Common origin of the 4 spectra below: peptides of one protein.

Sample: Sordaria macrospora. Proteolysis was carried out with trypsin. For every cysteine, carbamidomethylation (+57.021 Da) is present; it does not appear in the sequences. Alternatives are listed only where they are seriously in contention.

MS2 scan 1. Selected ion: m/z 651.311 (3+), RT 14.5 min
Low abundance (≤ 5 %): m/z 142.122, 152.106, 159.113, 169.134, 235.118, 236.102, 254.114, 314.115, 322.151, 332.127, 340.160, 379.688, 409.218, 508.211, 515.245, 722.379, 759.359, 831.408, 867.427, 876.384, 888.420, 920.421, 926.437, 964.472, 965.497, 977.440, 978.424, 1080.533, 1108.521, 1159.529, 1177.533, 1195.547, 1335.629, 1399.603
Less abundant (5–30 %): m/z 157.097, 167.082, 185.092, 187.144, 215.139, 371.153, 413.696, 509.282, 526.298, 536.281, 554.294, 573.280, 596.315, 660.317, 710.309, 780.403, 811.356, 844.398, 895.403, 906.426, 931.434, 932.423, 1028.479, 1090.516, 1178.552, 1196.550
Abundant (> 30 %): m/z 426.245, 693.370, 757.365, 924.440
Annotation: int. PS-CO (157.097), int. PS-H2O (167.082), int. PS (185.092), a2 (187.144), b2 (215.139), int. HP (235.118), int. PSM(ox)-H2O (314.115), y6-NH3²⁺ (322.151), int. PSM(ox) (332.127), int. TTH (340.160), int. PASD (371.153), y4-NH3 (409.218), y8-H2O²⁺ (413.696), y4 (426.245), y5-CH4SO (509.282), a5 (526.298), b5-H2O (536.281), b5 (554.294), y5 (573.280), y6-CH4SO (596.315), y6 (660.317), y7-CH4SO (693.370), b7 (722.379), y7 (757.365), y8-CH4SO (780.403), y8 (844.398), y9-CH4SO (867.427), b9-H2O (906.426), b9 (924.440), y9 (931.434), y10 (1028.479), a11 (1080.533), b11-H2O (1090.516), b11 (1108.521), b12-H2O (1177.533), b12 (1195.547), b12 M+1 (1196.550)
Assignment: LTTTHPASDPSSPSM(ox)PGPR 0.99

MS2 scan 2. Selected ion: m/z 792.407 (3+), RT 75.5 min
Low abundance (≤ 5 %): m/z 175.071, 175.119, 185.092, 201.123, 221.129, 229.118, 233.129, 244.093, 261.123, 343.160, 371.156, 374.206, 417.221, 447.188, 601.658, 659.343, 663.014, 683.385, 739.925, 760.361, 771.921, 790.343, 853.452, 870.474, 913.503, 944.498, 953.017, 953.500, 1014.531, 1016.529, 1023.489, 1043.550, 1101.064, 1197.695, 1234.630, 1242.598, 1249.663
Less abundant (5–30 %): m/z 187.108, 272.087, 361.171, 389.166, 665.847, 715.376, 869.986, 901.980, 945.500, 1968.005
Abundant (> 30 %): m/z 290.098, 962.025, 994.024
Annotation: b2 (175.071), y1 (175.119), int. PS (185.092), int. SL (201.123), int. PY-CO (233.129), int. PY (261.123), b3-H2O (272.087), b3 (290.098), a4 (361.171), b4-H2O (371.156), int. PYL (374.206), b4 (389.166), y4 (417.221), y12²⁺ (665.847), y13-CH4SO²⁺ (683.385), y13²⁺ (715.376), y14-CH4SO²⁺ (739.925), y14²⁺ (771.921), y7 (790.343), y15²⁺ (853.452), y16-CH4SO²⁺ (869.986), y16²⁺ (901.980), y17-CH4SO²⁺ (913.503), y17²⁺ (945.500), y18-CH4SO²⁺ (962.025), y18²⁺ (994.024), y19²⁺ (1043.550), b21²⁺ (1101.064)
Assignment: SSDVPSPYLVASLLRPM(ox)EQGGR 0.99

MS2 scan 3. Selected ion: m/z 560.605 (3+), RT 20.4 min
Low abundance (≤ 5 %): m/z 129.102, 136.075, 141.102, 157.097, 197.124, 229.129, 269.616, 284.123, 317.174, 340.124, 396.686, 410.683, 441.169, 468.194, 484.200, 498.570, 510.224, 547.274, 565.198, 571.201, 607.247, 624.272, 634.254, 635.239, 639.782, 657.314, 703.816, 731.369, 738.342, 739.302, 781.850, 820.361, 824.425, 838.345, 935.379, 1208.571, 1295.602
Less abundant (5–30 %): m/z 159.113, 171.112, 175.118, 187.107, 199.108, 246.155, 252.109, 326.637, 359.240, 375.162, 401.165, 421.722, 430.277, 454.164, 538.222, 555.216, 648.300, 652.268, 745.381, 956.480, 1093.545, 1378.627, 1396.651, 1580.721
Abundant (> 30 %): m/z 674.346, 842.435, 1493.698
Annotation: a2 (159.113), int. PT-CO (171.112), y1 (175.118), b2 (187.107), int. PT (199.108), y2-NH3 (229.129), y2 (246.155), int. HN (252.109), int. PAD (284.123), int. SDH (340.124), y3 (359.240), int. PTSD (401.165), b8-H2O²⁺ (410.683), y8²⁺ (421.722), y4 (430.277), int. TSDH (441.169), int. SDHN (454.164), int. PADEA (484.200), y14³⁺ (498.570), int. PTSDH (538.222), y10²⁺ (547.274), y12-NH3²⁺ (639.782), y12²⁺ (648.300), int. PTSDHN (652.268), y6-NH3 (657.314), y6 (674.346), y14-H2O²⁺ (738.342), y7 (745.381), b8-H2O (820.361), y8-H2O (824.425), y8 (842.435), y9 (956.480), y10 (1093.545), y11 (1208.571), y12 (1295.602), y13-H2O (1378.627), y13 (1396.651), y14 (1493.698), y15 (1580.721)
Assignment: VSPTSDHNPADEAIAR 0.99

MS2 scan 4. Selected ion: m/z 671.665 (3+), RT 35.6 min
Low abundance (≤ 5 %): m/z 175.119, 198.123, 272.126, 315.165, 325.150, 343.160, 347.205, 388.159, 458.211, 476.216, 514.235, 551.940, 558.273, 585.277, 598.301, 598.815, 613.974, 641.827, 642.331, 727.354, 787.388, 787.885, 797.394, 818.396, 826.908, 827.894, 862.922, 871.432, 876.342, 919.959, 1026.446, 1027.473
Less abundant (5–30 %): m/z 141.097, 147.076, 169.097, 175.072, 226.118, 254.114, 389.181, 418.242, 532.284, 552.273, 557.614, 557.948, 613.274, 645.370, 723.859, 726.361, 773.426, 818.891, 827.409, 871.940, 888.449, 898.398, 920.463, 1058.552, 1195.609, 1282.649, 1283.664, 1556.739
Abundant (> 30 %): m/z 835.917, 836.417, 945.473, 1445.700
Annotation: a2 (147.076), int. PA (169.097), b2 (175.072), y1 (175.119), int. PQ-CO (198.123), int. PQ (226.118), b3-H2O (254.114), b3 (272.126), a4 (315.165), b4-H2O (325.150), b4 (343.160), y3 (347.205), int. YSH (388.159), int. PQY (389.181), y4 (418.242), int. PQYS (476.216), y5 (532.284), y11²⁺ (598.301), int. PQYSH (613.274), y12²⁺ (641.827), y6 (645.370), int. PQYSHL (726.361), y7 (773.426), y14²⁺ (787.388), y15-H2O²⁺ (826.908), y15-NH3²⁺ (827.409), y15²⁺ (835.917), y16-NH3²⁺ (862.922), y16²⁺ (871.432), y8 (888.449), y17²⁺ (919.959), y9 (945.473), y10 (1058.552), y11 (1195.609), y12 (1282.649), y13 (1445.700), y14-NH3 (1556.739)
Assignment: SSPAPQYSHLGDQINAATR 0.99

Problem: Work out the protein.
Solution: Heme oxygenase-like protein (SMACR_02567, A0A8S8ZVN9).

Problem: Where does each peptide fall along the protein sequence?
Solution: SSPAPQYSHLGDQINAATR (4-22), SSDVPSPYLVASLLRPMEQGGR (399-420), LTTTHPASDPSSPSMPGPR (467-485), VSPTSDHNPADEAIAR (564-579).

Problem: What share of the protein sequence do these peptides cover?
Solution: Coverage = 76/615 residues = 12%.